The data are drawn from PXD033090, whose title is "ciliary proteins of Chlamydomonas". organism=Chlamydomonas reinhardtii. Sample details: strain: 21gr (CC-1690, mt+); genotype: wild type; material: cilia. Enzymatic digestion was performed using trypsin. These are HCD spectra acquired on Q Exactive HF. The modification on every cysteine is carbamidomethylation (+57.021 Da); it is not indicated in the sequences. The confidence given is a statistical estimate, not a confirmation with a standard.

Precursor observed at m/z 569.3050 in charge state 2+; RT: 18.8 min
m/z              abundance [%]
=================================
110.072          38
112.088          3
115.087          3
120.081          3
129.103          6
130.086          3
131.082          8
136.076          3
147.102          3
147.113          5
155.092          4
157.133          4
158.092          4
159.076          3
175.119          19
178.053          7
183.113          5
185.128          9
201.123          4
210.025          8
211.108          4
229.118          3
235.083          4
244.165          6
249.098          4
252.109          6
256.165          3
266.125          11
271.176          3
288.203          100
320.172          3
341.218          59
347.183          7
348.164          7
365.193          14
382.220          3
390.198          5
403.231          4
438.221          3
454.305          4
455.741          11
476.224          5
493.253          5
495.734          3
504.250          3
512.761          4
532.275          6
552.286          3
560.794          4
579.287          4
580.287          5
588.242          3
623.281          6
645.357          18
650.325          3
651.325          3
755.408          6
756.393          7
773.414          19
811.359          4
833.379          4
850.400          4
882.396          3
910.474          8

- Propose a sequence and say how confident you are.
  LNHQLEDLR (confidence 99%)

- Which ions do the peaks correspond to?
  immonium H: 110.072
immonium R-NH3: 112.088
y1-NH3: 158.092
y1: 175.119
internal-DL-CO: 201.123
b2-NH3: 211.108
internal-DL: 229.118
internal-NH: 252.109
internal-HQ: 266.125
y2-NH3: 271.176
y2: 288.203
b3-H2O: 347.183
b3-NH3: 348.164
b3: 365.193
y3: 403.231
y7++: 455.741
b4-NH3: 476.224
b4: 493.253
y8-NH3++: 504.250
y8++: 512.761
y4: 532.275
prec-NH3++: 560.794
y5: 645.357
y6-H2O: 755.408
y6-NH3: 756.393
y6: 773.414
b7-NH3: 833.379
b7: 850.400
y7: 910.474

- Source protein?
  Microtubule-associated protein EB1 (CHLRE_17g741200v5, Q84TR5), residues 196 to 204.

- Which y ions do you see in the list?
  y1, y2, y3, y4, y5, y6, y7 and y8.